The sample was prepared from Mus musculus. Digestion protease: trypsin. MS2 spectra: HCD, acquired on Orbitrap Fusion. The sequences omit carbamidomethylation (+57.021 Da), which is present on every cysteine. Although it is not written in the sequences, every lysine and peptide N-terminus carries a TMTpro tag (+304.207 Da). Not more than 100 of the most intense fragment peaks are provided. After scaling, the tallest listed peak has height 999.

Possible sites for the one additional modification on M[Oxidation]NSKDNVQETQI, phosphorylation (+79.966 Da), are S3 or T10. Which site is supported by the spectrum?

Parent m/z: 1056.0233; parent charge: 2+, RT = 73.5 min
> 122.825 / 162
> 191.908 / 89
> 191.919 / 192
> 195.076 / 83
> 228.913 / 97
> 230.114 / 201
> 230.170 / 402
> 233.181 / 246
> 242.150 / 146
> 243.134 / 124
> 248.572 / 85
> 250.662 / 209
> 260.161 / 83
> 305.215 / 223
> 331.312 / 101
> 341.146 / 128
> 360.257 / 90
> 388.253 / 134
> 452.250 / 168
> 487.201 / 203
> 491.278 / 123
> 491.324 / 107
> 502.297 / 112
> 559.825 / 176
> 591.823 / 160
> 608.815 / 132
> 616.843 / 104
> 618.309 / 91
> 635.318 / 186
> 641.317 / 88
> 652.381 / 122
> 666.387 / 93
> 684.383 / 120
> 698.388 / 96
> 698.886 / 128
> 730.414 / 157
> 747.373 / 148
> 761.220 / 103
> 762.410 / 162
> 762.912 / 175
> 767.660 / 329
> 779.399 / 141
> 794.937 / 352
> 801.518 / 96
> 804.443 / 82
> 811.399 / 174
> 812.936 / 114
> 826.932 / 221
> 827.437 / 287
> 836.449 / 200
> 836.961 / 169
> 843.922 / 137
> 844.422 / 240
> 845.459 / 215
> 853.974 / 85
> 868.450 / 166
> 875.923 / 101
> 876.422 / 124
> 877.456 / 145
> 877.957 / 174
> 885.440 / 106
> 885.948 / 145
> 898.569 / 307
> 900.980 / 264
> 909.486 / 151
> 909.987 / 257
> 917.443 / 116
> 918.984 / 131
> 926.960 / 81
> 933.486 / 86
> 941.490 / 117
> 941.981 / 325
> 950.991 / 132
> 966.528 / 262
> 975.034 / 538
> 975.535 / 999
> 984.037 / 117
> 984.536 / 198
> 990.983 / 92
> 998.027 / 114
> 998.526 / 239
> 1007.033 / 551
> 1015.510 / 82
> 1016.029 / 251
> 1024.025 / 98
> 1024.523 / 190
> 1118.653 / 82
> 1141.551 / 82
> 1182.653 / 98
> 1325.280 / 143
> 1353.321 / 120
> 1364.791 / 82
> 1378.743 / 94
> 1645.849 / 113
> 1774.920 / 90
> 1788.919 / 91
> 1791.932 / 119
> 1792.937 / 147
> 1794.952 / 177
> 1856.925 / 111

ion(s): b7²⁺ at 747.373, b8²⁺ at 811.399 and b9²⁺ at 875.923 | fits: S3 | does not fit: T10. The modification sits at S3, so the peptide is M[Oxidation]NS[Phospho]KDNVQETQI.

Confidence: confident
Fragment matches: 260.161: y2 | 618.309: y5 | 1378.743: y9 | 452.250: b1 | 747.373: b7²⁺ | 811.399: b8²⁺ | 875.923: b9²⁺ | 242.150: y2-H2O | 243.134: y2-NH3 | 502.297: b2-CH4SO | 635.318: b3-H3PO4 | 1182.653: b5-H3PO4 | 698.388: b7-H3PO4²⁺ | 762.410: b8-H3PO4²⁺ | 826.932: b9-H3PO4²⁺ | 877.456: b10-H3PO4²⁺ | 917.443: b10-H2O²⁺ | 941.490: b11-H3PO4²⁺ | 1007.033: parent-H3PO4²⁺ | 1024.025: parent-CH4SO²⁺ | 305.215: whole tag | 698.886: b7-H3PO4²⁺ isotope | 762.912: b8-H3PO4²⁺ isotope | 827.437: b9-H3PO4²⁺ isotope | 876.422: b9²⁺ isotope | 877.957: b10-H3PO4²⁺ isotope | 1024.523: parent-CH4SO²⁺ isotope